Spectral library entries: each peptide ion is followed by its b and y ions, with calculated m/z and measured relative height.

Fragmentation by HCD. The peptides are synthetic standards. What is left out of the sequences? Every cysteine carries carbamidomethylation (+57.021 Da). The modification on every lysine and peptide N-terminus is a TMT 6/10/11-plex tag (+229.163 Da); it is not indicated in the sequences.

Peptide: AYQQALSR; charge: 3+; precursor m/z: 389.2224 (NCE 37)
175.119, 100 <y1>; 262.151, 20 <y2>; 375.235, 16 <y3>; 446.272, 31 <y4>; 464.271, 67 <b2>; 574.331, 17 <y5>; 592.329, 4 <b3>

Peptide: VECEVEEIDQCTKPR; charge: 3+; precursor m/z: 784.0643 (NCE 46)
175.119, 18 <y1>; 272.172, 27 <y2>; 329.239, 32 <b1>; 365.742, 2 <y4^2+>; 458.281, 47 <b2>; 509.787, 10 <y6^2+>; 618.312, 35 <b3>; 629.430, 4 <y3>;
730.477, 6 <y4>; 747.354, 100 <b4>; 846.423, 34 <b5>; 890.508, 6 <y5>; 975.465, 30 <b6>; 1018.567, 19 <y6>; 1104.508, 19 <b7>; 1133.594, 10 <y7>;
1246.677, 5 <y8>; 1332.619, 5 <b9>; 1375.720, 3 <y9>; 1504.763, 4 <y10>

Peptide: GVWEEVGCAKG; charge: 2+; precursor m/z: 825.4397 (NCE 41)
287.192, 95 <b1>; 386.260, 100 <b2>; 433.297, 33 <y2>; 504.334, 26 <y3>; 572.339, 48 <b3>; 664.365, 23 <y4>; 701.382, 81 <b4>; 721.386, 62 <y5>;
787.924, 2 <b10^2+>; 820.455, 26 <y6>; 830.425, 98 <b5>; 929.493, 25 <b6>; 949.497, 20 <y7>; 986.514, 16 <b7>; 1078.540, 13 <y8>; 1146.545, 13 <b8>;
1217.582, 6 <b9>; 1264.619, 13 <y9>; 1363.688, 2 <y10>

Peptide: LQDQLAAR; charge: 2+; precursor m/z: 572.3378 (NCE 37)
175.119, 75 <y1>; 246.156, 7 <y2>; 317.193, 8 <y3>; 343.254, 29 <b1>; 430.277, 8 <y4>; 471.313, 19 <b2>; 558.336, 100 <y5>; 586.340, 94 <b3>;
673.363, 15 <y6>; 714.398, 74 <b4>; 801.421, 35 <y7>; 827.482, 39 <b5>; 898.520, 42 <b6>; 969.557, 26 <b7>

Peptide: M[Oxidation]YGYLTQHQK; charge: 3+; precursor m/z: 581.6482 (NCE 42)
321.200, 41 <y3^2+>; 376.276, 94 <y1>; 377.206, 15 <b1>; 385.230, 1 <y4^2+>; 435.753, 4 <y5^2+>; 492.295, 2 <y6^2+>; 504.334, 100 <y2>; 540.269, 6 <b2>;
573.827, 1 <y7^2+>; 597.290, 22 <b3>; 641.393, 34 <y3>; 683.869, 1 <y9^2+>; 760.354, 23 <b4>; 769.452, 5 <y4>; 870.500, 5 <y5>; 873.438, 6 <b5>;
974.485, 3 <b6>; 983.584, 1 <y6>; 1102.544, 1 <b7>

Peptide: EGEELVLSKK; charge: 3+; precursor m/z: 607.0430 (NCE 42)
359.213, 71 <b1>; 367.270, 11 <y2^2+>; 376.276, 93 <y1>; 410.786, 35 <y3^2+>; 416.234, 21 <b2>; 467.328, 39 <y4^2+>; 516.863, 24 <y5^2+>; 545.277, 54 <b3>;
573.405, 28 <y6^2+>; 637.926, 17 <y7^2+>; 674.319, 100 <b4>; 702.447, 7 <y8^2+>; 722.427, 14 <b9^2+>; 730.958, 33 <y9^2+>; 733.534, 13 <y2>; 787.404, 76 <b5>;
820.566, 38 <y3>; 886.472, 50 <b6>; 933.650, 35 <y4>; 999.556, 21 <b7>; 1032.718, 15 <y5>; 1086.588, 7 <b8>; 1145.802, 5 <y6>; 1274.845, 1 <y7>

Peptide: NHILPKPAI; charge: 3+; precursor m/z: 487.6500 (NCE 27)
203.139, 2 <y2>; 241.140, 14 <b2^2+>; 297.682, 84 <b3^2+>; 300.192, 46 <y3>; 344.213, 2 <b1>; 354.224, 54 <b4^2+>; 377.755, 28 <y5^2+>; 434.297, 11 <y6^2+>;
481.272, 81 <b2>; 581.379, 100 <b6^2+>; 594.356, 29 <b3>; 657.450, 7 <y4>; 707.440, 24 <b4>; 754.502, 87 <y5>; 867.586, 11 <y6>

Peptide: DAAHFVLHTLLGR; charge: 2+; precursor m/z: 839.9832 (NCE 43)
175.119, 39 <y1>; 232.140, 17 <y2>; 345.197, 99 <b1>; 416.234, 91 <b2>; 435.737, 42 <b6^2+>; 458.309, 14 <y4>; 487.271, 100 <b3>; 492.279, 11 <b7^2+>;
559.356, 20 <y5>; 560.809, 6 <b8^2+>; 611.333, 4 <b9^2+>; 624.330, 92 <b4>; 696.415, 21 <y6>; 771.399, 52 <b5>; 809.499, 15 <y7>; 870.467, 36 <b6>;
908.568, 15 <y8>; 983.551, 22 <b7>; 1055.636, 19 <y9>; 1192.695, 9 <y10>; 1263.732, 6 <y11>; 1334.769, 14 <y12>; 1504.847, 3 <b12>

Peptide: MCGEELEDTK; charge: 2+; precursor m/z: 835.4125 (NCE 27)
361.211, 22 <b1>; 376.276, 13 <y1>; 477.323, 100 <y2>; 521.241, 11 <b2>; 578.263, 4 <b3>; 592.350, 14 <y3>; 707.305, 15 <b4>; 721.393, 8 <y4>;
834.477, 17 <y5>; 949.432, 9 <b6>; 963.520, 9 <y6>; 1078.475, 7 <b7>; 1149.584, 5 <y8>; 1193.502, 42 <b8>; 1294.549, 3 <b9>; 1309.614, 8 <y9>

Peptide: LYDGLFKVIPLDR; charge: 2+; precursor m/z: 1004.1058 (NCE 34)
175.119, 80 <y1>; 290.146, 3 <y2>; 343.254, 30 <b1>; 403.230, 2 <y3>; 500.283, 44 <y4>; 506.318, 15 <b2>; 613.367, 12 <y5>; 621.345, 75 <b3>;
665.426, 2 <y9^2+>; 678.366, 5 <b4>; 693.937, 100 <y10^2+>; 697.926, 15 <b8^2+>; 712.435, 7 <y6>; 751.451, 5 <y11^2+>; 754.468, 31 <b9^2+>; 791.450, 7 <b5>;
832.982, 11 <y12^2+>; 859.536, 5 <b11^2+>; 917.050, 31 <b12^2+>; 938.518, 5 <b6>; 1069.693, 4 <y7>; 1216.761, 5 <y8>; 1386.867, 31 <y10>; 1394.845, 8 <b8>;
1501.894, 4 <y11>; 1507.929, 10 <b9>; 1664.957, 5 <y12>; 1833.093, 8 <b12>

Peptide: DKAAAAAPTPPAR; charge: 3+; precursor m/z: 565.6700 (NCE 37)
175.119, 37 <y1>; 220.634, 8 <y4^2+>; 246.156, 1 <y2>; 319.685, 8 <y6^2+>; 343.209, 6 <y3>; 345.197, 17 <b1>; 351.731, 10 <b2^2+>; 387.250, 18 <b3^2+>;
422.768, 44 <b4^2+>; 440.262, 36 <y4>; 458.287, 59 <b5^2+>; 493.805, 90 <b6^2+>; 497.277, 2 <y11^2+>; 529.324, 100 <b7^2+>; 541.309, 7 <y5>; 577.850, 5 <b8^2+>;
628.374, 33 <b9^2+>; 638.362, 57 <y6>; 675.906, 20 <y12^2+>; 676.901, 9 <b10^2+>; 702.455, 2 <b2>; 709.399, 17 <y7>; 760.945, 7 <b12^2+>; 773.492, 2 <b3>;
780.436, 18 <y8>; 844.529, 4 <b4>; 851.473, 15 <y9>; 915.566, 8 <b5>; 922.510, 9 <y10>; 986.604, 11 <b6>; 993.548, 7 <y11>; 1057.641, 13 <b7>;
1255.741, 3 <b9>